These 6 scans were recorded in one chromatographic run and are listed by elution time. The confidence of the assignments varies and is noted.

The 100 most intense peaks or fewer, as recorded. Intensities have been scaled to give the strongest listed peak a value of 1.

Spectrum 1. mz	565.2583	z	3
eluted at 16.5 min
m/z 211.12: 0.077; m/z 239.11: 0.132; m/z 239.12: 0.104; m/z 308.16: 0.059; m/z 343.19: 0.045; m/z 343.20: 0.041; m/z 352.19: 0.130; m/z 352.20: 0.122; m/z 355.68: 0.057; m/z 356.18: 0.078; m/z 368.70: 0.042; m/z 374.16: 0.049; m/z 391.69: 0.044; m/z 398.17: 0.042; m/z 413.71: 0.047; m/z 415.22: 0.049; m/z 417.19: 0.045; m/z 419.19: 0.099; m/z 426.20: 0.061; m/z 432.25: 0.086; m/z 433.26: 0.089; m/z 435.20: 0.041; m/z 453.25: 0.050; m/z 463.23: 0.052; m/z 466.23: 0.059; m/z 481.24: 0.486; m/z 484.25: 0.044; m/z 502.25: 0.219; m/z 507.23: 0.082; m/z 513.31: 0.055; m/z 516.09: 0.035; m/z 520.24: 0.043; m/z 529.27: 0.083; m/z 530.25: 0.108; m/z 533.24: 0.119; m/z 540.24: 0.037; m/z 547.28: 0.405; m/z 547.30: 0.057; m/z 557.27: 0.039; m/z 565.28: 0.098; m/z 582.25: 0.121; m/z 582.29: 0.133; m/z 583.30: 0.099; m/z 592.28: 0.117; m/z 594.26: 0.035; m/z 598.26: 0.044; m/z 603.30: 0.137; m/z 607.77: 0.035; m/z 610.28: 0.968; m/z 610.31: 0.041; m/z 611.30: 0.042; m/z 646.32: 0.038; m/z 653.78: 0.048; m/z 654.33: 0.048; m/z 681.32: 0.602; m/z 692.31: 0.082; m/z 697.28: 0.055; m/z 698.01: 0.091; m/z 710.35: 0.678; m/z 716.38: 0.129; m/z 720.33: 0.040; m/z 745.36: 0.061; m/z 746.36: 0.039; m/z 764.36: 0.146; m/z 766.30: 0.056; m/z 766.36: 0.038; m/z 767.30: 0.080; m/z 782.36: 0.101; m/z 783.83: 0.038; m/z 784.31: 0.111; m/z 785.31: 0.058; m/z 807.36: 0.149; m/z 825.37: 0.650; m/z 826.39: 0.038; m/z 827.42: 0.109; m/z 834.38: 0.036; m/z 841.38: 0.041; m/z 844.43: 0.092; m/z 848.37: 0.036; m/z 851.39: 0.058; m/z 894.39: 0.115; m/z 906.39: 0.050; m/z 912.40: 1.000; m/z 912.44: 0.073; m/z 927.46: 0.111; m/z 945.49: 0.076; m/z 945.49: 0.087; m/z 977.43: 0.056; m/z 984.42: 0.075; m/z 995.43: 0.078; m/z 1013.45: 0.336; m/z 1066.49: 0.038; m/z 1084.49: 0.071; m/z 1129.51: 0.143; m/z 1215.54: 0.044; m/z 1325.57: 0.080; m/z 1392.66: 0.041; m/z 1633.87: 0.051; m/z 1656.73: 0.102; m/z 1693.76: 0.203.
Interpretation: QQIEE(-h2o)ATSDYDREK (prob. 65%); else QQIE(-h2o)EATSDYDREK (prob. 25%)
Localization is not certain.
Peak identities under the best match:
239.12 b2-H2O
352.19 b3-H2O
355.68 y5^2
415.22 y3-NH3
432.25 y3
481.24 b4-H2O
507.23 y8^2
529.27 y4-H2O
530.25 y4-NH3
547.28 y4
582.29 a5
583.30 a5+i
592.28 b5-H2O
598.26 y10^2
610.28 b5
653.78 y11-H2O^2
681.32 b6
710.35 y5
764.36 b7-H2O
782.36 b7
807.36 y6-H2O
825.37 y6
851.39 b8-H2O
894.39 y7-H2O
912.40 y7
984.42 b9
995.43 y8-H2O
1013.45 y8
1066.49 y9-H2O
1084.49 y9
1693.76 precursor

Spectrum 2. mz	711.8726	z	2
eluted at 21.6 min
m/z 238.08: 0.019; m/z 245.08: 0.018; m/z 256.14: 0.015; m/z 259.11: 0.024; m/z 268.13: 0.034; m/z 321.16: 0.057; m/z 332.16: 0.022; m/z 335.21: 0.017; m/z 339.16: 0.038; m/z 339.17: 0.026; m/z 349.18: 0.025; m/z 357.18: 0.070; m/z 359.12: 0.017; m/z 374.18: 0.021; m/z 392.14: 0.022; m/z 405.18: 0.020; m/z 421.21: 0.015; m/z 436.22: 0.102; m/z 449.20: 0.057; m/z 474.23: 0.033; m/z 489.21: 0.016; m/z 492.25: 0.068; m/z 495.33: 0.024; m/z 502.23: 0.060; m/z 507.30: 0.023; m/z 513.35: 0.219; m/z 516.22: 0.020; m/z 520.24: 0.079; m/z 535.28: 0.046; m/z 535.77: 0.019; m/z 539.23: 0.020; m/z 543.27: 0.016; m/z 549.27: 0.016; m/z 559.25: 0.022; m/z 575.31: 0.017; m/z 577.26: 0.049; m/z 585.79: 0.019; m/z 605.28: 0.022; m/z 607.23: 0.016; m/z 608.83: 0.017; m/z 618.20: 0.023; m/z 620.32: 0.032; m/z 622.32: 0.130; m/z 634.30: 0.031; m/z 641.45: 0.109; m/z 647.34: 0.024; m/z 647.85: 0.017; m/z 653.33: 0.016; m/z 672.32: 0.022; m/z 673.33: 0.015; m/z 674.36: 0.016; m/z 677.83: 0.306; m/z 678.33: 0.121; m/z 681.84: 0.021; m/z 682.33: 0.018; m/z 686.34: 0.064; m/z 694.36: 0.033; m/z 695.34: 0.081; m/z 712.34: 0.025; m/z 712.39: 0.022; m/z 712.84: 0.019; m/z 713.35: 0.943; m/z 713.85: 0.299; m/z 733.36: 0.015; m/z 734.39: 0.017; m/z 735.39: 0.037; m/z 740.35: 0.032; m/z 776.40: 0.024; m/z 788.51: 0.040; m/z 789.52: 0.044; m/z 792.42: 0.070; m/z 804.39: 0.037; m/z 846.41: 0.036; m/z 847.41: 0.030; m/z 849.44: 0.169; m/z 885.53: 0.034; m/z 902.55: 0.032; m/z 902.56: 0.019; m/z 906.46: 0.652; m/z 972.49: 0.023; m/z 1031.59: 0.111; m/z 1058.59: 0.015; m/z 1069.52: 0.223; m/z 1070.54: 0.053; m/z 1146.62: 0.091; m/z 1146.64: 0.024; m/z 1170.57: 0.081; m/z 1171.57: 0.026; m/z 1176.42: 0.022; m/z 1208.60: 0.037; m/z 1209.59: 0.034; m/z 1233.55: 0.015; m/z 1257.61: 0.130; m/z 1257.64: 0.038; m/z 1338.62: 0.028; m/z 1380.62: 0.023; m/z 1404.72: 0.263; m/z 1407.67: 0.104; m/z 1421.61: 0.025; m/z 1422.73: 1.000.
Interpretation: EFDENFKPLKR (prob. 90%)
Explained intensity: 23%
Peak identities:
259.11 b2-H2O
392.14 b3
507.30 y8-H2O^2
513.35 y4
618.20 b5-NH3
641.45 y5
647.34 y10^2
788.51 y6
885.53 y7-NH3
902.55 y7
1031.59 y8
1146.62 y9
1422.73 precursor

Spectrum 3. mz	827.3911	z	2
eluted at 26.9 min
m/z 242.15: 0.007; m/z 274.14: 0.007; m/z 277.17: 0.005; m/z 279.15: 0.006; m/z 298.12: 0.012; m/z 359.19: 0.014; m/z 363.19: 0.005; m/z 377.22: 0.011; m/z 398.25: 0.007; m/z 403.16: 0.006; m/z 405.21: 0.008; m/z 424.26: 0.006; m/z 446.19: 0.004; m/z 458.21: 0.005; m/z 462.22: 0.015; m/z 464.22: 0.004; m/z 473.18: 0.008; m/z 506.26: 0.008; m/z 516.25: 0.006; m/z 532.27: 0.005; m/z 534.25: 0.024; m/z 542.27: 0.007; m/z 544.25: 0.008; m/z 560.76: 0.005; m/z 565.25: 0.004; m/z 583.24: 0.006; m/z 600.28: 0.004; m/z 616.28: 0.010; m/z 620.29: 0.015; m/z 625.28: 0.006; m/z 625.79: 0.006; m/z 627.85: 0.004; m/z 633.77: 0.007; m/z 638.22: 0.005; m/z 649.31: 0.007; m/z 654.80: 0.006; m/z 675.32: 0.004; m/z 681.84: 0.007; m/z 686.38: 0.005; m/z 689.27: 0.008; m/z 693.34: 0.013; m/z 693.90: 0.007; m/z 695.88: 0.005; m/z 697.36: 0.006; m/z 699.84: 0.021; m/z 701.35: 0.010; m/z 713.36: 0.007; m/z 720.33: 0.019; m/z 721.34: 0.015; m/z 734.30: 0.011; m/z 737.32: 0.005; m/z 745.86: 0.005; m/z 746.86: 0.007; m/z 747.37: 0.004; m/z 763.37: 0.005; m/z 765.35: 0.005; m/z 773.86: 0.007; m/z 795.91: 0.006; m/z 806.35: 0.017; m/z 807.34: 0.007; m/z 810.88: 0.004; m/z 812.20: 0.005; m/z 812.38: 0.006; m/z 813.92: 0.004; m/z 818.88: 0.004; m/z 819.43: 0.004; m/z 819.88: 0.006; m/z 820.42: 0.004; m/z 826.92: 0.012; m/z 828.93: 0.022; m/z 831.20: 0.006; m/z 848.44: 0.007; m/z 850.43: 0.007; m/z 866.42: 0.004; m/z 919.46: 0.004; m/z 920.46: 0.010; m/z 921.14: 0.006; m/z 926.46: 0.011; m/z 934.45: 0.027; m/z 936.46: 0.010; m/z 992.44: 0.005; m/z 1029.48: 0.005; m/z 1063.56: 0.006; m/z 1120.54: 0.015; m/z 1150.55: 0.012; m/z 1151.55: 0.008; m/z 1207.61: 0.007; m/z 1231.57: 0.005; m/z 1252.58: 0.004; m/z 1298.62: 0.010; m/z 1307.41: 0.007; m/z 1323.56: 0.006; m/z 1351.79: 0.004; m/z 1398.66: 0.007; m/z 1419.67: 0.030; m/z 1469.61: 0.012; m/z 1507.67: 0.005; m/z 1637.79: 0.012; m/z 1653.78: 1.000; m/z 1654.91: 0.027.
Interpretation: YAGIEWKADSADAEK (prob. 90%)
Explained intensity: 70%
Peak identities:
377.22 a4
405.21 b4
462.22 y4
506.26 a5
516.25 b5-H2O
534.25 b5
560.76 y10^2
616.28 y11-H2O^2
620.29 y6
625.28 y11^2
625.79 y11^2+i
681.84 y12^2
701.35 y13-H2O^2
720.33 b6
721.34 b6+i
745.86 y14^2
806.35 y8
818.88 precursor-NH3^2
848.44 b7
919.46 b8
934.45 y9
1120.54 y10
1231.57 y11-H2O
1419.67 y13
1507.67 b14
1653.78 precursor

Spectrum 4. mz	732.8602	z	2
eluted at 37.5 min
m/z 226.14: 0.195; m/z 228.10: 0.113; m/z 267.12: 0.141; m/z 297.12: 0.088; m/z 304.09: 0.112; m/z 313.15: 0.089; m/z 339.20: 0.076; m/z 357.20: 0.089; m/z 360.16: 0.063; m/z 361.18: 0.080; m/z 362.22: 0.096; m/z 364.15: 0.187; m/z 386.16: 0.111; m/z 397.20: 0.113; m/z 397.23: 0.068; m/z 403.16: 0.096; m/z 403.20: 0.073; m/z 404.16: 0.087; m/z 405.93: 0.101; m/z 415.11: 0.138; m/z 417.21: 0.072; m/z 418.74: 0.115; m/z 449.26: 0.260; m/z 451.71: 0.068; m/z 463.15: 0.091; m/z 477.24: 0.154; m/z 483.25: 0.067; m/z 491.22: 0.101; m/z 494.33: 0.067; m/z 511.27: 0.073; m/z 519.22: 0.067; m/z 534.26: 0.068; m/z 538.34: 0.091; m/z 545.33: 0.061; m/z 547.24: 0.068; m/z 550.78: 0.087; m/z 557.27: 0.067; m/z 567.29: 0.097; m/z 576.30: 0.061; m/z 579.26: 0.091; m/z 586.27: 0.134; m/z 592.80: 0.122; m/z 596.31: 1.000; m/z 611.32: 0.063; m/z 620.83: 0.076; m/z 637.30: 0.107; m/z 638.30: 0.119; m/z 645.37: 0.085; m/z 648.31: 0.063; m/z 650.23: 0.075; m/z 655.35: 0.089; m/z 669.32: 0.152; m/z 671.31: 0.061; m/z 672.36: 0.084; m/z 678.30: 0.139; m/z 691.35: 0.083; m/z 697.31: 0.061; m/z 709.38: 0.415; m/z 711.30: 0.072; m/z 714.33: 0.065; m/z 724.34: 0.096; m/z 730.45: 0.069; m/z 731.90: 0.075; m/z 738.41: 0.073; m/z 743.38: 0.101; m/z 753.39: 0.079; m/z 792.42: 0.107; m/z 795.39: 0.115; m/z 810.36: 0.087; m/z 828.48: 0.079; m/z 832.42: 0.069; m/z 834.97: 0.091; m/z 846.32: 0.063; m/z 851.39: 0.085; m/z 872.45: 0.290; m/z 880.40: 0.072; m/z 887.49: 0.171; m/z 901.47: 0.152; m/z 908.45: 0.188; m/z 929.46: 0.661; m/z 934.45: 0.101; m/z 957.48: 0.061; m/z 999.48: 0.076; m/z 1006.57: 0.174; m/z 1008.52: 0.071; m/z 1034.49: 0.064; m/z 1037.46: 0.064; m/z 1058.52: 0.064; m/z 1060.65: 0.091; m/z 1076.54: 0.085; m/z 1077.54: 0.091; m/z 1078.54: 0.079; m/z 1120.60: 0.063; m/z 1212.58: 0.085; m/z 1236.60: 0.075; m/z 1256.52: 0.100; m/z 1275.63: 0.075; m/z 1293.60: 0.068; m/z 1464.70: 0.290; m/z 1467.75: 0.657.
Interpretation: TASEFGYLPLEHT (prob. 90%)
Explained intensity: 30%
Peak identities:
364.15 internal SEF
386.16 y3
477.24 internal PLEH
596.31 y5
709.38 y6
724.34 precursor-NH3^2
851.39 b8-H2O
872.45 y7
929.46 y8
1058.52 y9-H2O
1076.54 y9
1077.54 y9+i
1078.54 y9+2i
1464.70 precursor

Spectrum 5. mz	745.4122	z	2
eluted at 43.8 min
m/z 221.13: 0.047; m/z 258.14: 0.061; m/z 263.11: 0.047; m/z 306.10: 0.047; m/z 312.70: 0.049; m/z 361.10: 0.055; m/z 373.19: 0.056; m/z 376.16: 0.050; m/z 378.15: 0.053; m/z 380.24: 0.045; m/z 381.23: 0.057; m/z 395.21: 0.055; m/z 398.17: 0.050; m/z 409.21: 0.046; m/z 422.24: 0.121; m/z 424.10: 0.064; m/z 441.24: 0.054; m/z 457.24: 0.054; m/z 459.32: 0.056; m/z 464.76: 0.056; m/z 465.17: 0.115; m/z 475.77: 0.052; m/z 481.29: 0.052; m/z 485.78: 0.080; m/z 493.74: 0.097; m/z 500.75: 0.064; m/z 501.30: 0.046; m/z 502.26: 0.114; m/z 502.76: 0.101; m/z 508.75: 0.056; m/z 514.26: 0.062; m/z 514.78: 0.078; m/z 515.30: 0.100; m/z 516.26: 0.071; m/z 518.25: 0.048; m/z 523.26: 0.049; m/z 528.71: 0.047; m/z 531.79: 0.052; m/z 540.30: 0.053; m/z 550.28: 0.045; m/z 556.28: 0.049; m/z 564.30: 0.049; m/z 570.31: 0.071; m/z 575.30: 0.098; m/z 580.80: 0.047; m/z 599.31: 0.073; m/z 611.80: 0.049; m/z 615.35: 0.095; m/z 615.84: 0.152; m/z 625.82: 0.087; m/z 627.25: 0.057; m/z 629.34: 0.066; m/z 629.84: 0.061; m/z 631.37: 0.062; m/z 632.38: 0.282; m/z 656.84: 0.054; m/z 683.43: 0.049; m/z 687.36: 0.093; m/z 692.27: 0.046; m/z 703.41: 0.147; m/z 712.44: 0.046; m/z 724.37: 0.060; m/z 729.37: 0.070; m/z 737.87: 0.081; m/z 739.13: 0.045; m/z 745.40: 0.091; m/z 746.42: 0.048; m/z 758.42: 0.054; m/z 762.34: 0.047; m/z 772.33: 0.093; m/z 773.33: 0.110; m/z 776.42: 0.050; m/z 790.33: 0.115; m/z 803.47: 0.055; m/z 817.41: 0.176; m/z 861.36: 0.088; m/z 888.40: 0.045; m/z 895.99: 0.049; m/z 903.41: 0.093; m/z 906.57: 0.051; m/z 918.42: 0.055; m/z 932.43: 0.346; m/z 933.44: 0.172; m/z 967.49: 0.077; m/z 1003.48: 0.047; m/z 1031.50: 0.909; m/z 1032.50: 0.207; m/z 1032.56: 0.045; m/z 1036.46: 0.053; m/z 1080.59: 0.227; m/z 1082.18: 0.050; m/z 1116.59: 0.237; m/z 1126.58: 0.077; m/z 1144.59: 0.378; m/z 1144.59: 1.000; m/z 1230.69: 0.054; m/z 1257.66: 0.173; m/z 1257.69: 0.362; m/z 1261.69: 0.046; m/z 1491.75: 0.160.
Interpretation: LKDM(ox)ALEDVLIIT (prob. 99%)
Explained intensity: 37%
Peak identities:
409.21 b7^2
459.32 y4
516.26 b9^2
629.34 b11^2
629.84 b11^2+i
817.41 b7
932.43 b8
933.44 b8+i
1031.50 b9
1032.50 b9+i
1080.59 b10-CH4SO
1116.59 a10
1126.58 b10-H2O
1144.59 b10
1257.66 b11

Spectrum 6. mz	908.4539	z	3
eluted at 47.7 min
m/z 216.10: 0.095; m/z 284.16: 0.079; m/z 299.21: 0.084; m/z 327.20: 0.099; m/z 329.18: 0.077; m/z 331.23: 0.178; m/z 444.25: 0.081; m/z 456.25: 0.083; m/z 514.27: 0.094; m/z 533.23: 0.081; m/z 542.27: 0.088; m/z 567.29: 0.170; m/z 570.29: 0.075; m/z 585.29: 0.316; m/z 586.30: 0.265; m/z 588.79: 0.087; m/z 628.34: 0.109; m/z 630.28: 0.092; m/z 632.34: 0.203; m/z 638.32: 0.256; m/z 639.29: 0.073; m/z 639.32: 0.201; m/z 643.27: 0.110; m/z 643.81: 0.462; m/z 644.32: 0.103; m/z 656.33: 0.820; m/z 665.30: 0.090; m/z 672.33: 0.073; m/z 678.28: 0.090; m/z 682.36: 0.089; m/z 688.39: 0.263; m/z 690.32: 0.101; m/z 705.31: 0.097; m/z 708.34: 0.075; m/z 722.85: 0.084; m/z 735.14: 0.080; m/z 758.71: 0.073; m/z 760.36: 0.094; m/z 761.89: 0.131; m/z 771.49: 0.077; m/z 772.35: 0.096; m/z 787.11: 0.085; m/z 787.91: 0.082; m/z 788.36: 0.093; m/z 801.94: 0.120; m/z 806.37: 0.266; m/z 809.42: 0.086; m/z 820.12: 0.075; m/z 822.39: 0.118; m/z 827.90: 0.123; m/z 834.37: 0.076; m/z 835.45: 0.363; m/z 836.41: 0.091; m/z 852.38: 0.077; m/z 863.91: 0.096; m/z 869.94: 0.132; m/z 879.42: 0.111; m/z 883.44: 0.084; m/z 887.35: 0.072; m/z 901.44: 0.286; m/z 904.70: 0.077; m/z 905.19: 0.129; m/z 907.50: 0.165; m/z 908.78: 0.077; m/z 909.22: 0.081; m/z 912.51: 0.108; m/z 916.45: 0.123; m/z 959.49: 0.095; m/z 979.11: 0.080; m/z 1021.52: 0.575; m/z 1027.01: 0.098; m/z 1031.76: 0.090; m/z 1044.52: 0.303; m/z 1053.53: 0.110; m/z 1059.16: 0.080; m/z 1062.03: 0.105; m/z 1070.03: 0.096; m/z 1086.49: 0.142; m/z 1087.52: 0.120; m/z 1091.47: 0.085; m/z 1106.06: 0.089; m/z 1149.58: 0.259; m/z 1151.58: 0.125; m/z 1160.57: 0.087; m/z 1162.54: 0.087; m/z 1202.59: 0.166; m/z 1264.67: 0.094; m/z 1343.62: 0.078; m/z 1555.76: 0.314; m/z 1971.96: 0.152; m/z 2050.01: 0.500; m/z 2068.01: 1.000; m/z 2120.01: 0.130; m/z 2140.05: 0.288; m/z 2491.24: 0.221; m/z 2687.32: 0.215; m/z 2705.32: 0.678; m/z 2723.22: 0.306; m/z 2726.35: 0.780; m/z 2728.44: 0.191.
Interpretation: SQLGQAAPSFGGTTGTLQDAFDLEALK (prob. 90%)
Explained intensity: 37%
Peak identities:
329.18 b3
331.23 y3
514.27 b5
567.29 b6-H2O
585.29 b6
628.34 a7
638.32 b7-H2O
639.32 b7-H2O+i
656.33 b7
682.36 y12^2
688.39 y6
835.45 y7
1021.52 y9
1044.52 b11
1070.03 y21^2
1149.58 y10
1160.57 y23-H2O^2
1202.59 b13
1343.62 b15-NH3
2050.01 y20-H2O
2068.01 y20
2491.24 y25-NH3

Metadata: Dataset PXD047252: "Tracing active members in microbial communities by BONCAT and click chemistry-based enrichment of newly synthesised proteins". The study covers Saccharomyces cerevisiae and Escherichia coli str. K-12 substr. W3110. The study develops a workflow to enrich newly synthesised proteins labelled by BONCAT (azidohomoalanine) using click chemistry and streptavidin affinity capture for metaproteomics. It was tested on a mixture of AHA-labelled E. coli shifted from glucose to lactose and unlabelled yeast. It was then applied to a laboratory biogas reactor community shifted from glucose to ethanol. Conditions of this sample: extract: newly synthesised protein eluate (amino acid-blocked streptavidin beads). The protease used was trypsin. Which instrument? Bruker Daltonics timsTOF series.